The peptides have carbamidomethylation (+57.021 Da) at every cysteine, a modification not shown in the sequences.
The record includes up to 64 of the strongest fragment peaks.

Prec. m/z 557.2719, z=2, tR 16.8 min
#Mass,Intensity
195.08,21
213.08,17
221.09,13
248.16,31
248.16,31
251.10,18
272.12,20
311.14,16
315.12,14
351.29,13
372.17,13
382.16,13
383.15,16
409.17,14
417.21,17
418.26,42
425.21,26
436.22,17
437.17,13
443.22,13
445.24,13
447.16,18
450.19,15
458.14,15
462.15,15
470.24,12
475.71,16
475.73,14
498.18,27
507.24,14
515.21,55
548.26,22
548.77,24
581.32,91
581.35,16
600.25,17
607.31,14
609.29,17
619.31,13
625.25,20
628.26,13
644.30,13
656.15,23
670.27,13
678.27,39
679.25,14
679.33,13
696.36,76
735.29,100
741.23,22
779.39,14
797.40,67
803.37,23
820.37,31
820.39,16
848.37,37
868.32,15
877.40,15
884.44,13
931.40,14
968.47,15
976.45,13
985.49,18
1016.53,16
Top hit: QTSTDYGLTK - confident, 99%
PTMs: none | Error: -5.1 ppm | Share of listed intensity explained: 49% | Backbone bonds with an ion: 7 of 9 | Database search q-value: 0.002 | From protein: Protein AMBP-like (LOC116035164, A0A8C9X631) | Order not fixed by the main ion series: G7-L8, T9-K10
Ions assigned:
m/z 735.29: b7-H2O
m/z 581.32: y5
m/z 696.36: y6
m/z 797.40: y7
m/z 515.21: b5-H2O
m/z 418.26: y4
m/z 678.27: b6-H2O
m/z 848.37: b8-H2O
m/z 248.16: y2
m/z 548.77: precursor-NH3++
m/z 548.26: precursor-H2O++
m/z 985.49: y9
m/z 213.08: b2-NH3
m/z 968.47: y9-NH3
m/z 679.25: b6-NH3
m/z 779.39: y7-H2O
m/z 884.44: y8
m/z 221.09: int YG
m/z 437.17: int TDYG
m/z 679.33: y6-NH3

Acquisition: The proteins had been digested by trypsin. These spectra were measured on timsTOF Pro.